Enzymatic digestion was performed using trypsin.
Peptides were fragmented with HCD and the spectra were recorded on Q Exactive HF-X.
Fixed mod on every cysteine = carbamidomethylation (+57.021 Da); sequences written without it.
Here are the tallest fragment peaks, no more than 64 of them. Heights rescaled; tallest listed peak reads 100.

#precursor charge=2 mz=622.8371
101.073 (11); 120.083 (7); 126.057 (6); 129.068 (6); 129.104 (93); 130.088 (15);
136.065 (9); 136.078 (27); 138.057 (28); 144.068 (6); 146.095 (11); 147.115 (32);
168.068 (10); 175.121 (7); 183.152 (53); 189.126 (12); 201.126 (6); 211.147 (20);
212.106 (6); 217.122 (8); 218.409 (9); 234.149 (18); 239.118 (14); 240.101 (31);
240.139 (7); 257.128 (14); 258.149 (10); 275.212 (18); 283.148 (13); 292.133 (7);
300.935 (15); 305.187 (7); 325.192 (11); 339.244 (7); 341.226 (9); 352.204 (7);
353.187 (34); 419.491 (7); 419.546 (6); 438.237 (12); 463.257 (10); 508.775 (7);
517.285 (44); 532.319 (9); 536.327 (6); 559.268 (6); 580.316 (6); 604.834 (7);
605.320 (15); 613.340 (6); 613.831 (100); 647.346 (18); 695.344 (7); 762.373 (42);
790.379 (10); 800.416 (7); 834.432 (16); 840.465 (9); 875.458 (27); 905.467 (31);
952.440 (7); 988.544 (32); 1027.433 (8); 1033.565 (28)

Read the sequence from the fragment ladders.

With a charge of 2+, the precursor at m/z 622.8371 amounts to 1243.660 Da as a neutral molecule.

y ladder from the C-terminus, baseline water + proton = 19.018:
y1 147.115: +128.097 = K
y2 275.212: +128.097 = K
y4 532.319: +257.107 = a gap that fits A + W, or E + Q (order open)
y5 647.346: +115.027 = D
y6 762.373: +115.027 = D
y7 875.458: +113.085 = L/I
y8 988.544: +113.086 = L/I
Step from the final y ion to the whole peptide (MH+): 256.12 = a gap consistent with Q + Q

These singly charged ions give only part of the sequence: [256.12]LLDD[257.107]KK. Each L may be isoleucine.

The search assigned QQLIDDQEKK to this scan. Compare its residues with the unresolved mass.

256.12: QQ, 256.117 by calculation
257.107: QE, 257.101 by calculation
The whole peptide comes to 1243.641 Da, against 1243.660 measured.

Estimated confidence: firm
Fragment annotation:
m/z 147.12: y1
m/z 275.21: y2
m/z 532.32: y4
m/z 647.35: y5
m/z 762.37: y6
m/z 875.46: y7
m/z 438.24: y7^2
m/z 988.54: y8
m/z 257.13: b2
m/z 129.10: y1-H2O
m/z 130.09: y1-NH3
m/z 239.12: b2-H2O
m/z 240.10: b2-NH3
m/z 352.20: b3-H2O
m/z 353.19: b3-NH3
m/z 580.32: b5-H2O
m/z 695.34: b6-H2O
m/z 101.07: a1
m/z 613.83: p-H2O^2